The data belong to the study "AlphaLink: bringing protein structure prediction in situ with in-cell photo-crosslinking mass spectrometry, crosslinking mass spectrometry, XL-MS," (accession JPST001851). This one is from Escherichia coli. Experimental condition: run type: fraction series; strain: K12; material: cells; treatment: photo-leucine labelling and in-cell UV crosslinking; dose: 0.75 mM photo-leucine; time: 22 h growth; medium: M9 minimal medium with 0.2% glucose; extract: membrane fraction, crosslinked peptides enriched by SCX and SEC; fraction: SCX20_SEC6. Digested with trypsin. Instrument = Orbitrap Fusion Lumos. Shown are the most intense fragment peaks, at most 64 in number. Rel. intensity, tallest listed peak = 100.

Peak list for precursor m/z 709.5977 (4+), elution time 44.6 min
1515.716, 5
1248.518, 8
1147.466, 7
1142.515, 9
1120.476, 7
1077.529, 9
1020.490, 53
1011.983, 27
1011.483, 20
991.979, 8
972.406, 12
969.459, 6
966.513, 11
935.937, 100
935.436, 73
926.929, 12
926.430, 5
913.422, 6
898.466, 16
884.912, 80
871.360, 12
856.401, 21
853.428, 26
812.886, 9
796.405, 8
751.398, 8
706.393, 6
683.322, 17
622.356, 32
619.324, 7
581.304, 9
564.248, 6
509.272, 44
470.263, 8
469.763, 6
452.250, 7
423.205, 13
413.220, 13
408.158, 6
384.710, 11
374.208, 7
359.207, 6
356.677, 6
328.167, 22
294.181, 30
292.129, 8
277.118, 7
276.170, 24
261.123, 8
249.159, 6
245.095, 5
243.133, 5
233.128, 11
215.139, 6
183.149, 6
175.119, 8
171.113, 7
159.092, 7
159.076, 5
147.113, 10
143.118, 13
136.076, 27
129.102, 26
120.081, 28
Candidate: FKM[Oxidation]PYIGLTGSYRYEDFELGGTFK (prob. 99%)
Modifications: oxidation on M3
Calculated monoisotopic mass: 2834.3626 Da
Mass error: -0.3 ppm
Intensity explained: 81%
Bonds covered: 16 of 23
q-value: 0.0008
Protein: Protease 7 (ompT, P58603)
Protein positions: 196-219
Taxon: Escherichia coli
Neutral mass: 2834.362 Da
Order taken from the database: F1-K2, P4-Y5, Y12-D16, G21-T22
Fragment matches: 120.081 -> imm F, 129.102 -> y1-H2O, 136.076 -> imm Y, 143.118 -> int IG-CO, 147.113 -> y1, 159.076 -> int TG, 171.113 -> int IG, 215.139 -> int LT, 233.128 -> int PY-CO, 243.133 -> int EL, 245.095 -> int M[Oxidation]P, 261.123 -> int PY, 276.170 -> b2, 277.118 -> int FE, 294.181 -> y2, 359.207 -> b3-CH4SO, 374.208 -> int PYI, 408.158 -> int M[Oxidation]PY, 423.205 -> b3, 452.250 -> y4, 509.272 -> y5, 619.324 -> b5-CH4SO, 622.356 -> y6, 683.322 -> b5, 751.398 -> y7, 796.405 -> b6, 812.886 -> y13^2, 853.428 -> b7, 856.401 -> y14^2, 884.912 -> y15^2, 898.466 -> y8, 926.430 -> y16-H2O^2, 926.929 -> y16-NH3^2, 935.436 -> y16^2, 935.937 -> y16^2 isotope, 966.513 -> b8, 969.459 -> b16^2, 991.979 -> y17^2, 1011.483 -> y18-H2O^2, 1011.983 -> y18-NH3^2, 1020.490 -> y18^2